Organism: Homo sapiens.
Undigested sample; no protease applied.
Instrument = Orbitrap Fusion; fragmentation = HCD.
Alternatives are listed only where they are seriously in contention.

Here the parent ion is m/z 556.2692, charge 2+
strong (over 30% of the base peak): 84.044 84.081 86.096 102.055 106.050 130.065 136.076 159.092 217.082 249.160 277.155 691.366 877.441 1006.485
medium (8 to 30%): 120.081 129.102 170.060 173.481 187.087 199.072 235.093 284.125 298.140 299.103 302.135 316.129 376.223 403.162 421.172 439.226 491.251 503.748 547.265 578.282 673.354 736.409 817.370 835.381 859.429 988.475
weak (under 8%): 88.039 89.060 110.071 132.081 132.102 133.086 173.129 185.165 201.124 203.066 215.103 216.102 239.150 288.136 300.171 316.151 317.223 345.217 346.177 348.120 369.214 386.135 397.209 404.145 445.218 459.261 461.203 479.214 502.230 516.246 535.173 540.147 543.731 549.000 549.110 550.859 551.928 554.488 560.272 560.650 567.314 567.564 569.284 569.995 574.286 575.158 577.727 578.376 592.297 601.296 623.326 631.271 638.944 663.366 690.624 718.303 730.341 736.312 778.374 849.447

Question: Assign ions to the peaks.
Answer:
106.050,y1
159.092,imm W
217.082,y2-18
136.076,imm Y
249.160,a2
86.096,imm L/I
877.441,b7
102.055,imm E
277.155,b2
1006.485,b8
691.366,b6
84.044,imm E-18
547.265,parent-18(2+)
235.093,y2
316.129,WE internal
421.172,y3
298.140,DSL-18 internal
673.354,b6-18
376.223,b3
491.251,b4
859.429,b7-18
284.125,VDS-18 internal
578.282,b5
817.370,y7-18
988.475,b8-18
403.162,y3-18
835.381,y7
302.135,VDS internal
316.151,DSL internal
215.103,VD internal
502.230,DSLW internal
173.129,SL-28 internal
88.039,y1-18
516.246,y4-18
203.066,DS internal
300.171,LW internal
849.447,a7
560.272,b5-18
736.312,y6
201.124,SL internal
288.136,WE-28 internal
718.303,y6-18

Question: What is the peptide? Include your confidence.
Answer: YLVDSLWES
Probability correct: 0.99
Runners-up: nothing close

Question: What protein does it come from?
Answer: Cohesin subunit SA-1 (STAG1, Q8WVM7), residues 483 to 491.

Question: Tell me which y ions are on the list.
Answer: y1, y2, y3, y6 and y7.

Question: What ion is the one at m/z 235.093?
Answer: The peak at m/z 235.093 is the ion y2, which here means the last 2 residues (ES), charge 1+.